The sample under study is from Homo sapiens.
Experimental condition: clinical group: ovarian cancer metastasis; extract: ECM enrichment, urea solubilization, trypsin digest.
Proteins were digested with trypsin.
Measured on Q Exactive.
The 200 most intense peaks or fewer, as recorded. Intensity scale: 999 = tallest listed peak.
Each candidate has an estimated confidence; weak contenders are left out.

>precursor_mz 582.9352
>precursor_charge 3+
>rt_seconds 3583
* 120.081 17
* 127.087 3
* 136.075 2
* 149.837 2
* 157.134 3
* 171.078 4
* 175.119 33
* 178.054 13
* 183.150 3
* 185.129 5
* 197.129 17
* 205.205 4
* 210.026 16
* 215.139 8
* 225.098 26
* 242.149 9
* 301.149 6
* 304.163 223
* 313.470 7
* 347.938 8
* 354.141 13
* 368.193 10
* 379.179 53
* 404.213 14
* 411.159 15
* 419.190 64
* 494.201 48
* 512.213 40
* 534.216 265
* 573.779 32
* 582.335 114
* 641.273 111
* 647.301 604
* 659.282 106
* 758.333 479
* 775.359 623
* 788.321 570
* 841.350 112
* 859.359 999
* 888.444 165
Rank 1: SHEGTFEAIQLDDER
Confidence in the match: 0.99
Could also be: nothing close
Matched intensity: 95%
Cleavages seen: 13 of 14
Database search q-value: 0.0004
From protein: Collagen alpha-2(VI) chain (COL6A2, P12110)
Protein positions: 666-680
Organism: Homo sapiens
Neutral mass: 1745.784 Da
Order not fixed by the main ion series: S1-H2
Ion assignments: b8 (859.359); y6 (775.359); y5 (647.301); b7 (788.321); y6-NH3 (758.333); y4 (534.216); y2 (304.163); y7 (888.444); b8-H2O (841.350); b6-H2O (641.273); b6 (659.282); y3 (419.190); y6-H2O^2+ (379.179); b5-H2O (494.201); b5 (512.213); y1 (175.119); b2 (225.098); imm(F) (120.081); b4 (411.159); b3 (354.141); internal IQ (242.149); internal AI (185.129); internal AI-CO (157.134)